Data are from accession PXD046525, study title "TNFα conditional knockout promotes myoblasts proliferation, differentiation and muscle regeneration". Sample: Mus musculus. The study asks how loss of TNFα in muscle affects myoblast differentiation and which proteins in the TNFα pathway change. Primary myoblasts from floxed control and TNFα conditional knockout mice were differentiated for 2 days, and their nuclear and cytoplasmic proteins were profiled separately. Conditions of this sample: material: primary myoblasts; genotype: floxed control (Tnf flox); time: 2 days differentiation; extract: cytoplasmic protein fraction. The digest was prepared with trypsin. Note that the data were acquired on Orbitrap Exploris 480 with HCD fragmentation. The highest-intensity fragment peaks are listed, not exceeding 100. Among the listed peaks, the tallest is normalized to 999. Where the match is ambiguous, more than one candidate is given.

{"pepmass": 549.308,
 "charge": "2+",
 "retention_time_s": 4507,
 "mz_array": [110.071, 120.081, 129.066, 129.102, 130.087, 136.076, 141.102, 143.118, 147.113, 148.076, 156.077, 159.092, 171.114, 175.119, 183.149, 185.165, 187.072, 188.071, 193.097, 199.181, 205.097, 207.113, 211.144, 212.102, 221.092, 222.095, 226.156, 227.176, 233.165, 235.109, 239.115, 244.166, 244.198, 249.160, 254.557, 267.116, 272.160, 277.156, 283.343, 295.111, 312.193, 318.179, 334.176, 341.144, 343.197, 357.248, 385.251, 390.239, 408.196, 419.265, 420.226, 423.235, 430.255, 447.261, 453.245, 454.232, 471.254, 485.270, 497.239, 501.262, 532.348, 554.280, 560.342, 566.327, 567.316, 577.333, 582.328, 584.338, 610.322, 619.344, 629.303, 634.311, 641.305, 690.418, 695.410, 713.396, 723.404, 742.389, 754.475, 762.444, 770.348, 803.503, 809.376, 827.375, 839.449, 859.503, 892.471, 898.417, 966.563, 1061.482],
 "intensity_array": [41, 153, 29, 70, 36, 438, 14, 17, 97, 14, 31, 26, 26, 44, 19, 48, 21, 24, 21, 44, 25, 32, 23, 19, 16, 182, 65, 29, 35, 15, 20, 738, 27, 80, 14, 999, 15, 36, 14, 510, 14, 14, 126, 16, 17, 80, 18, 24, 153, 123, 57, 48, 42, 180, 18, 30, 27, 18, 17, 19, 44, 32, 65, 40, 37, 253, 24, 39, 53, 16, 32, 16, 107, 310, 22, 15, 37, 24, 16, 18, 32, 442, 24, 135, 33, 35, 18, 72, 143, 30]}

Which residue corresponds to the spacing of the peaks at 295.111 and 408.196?
Observed difference: 113.085. Matching residue: leucine or isoleucine (L/I). Residue mass: 113.084.

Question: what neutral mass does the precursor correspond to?
That works out to 1096.601 Da: (m/z − 1.00728) × 2.

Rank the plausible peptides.
MYLLGYIPK [confident]

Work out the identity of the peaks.
267.116 (a2); 244.166 (y2); 295.111 (b2); 803.503 (y7); 136.076 (Imm-Y); 690.418 (y6); 577.333 (y5); 447.261 (int(YLLG)); 408.196 (b3); 966.563 (y8); 334.176 (int(LGY)); 147.113 (y1); 249.160 (int(YL-CO)); 357.248 (y3); 129.102 (y1-H2O); 226.156 (y2-H2O); 199.181 (int(LL-CO)); 130.087 (y1-NH3); 277.156 (int(YL)); 227.176 (int(LL)); 171.114 (int(LG)); 390.239 (int(YLL)); 211.144 (int(IP)); 193.097 (int(GY-CO)); 183.149 (int(IP-CO)); 143.118 (int(LG-CO)); 221.092 (int(GY))

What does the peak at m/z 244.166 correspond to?
m/z 244.166 is labelled y2, which refers to the last 2 residues (PK), charge 1+.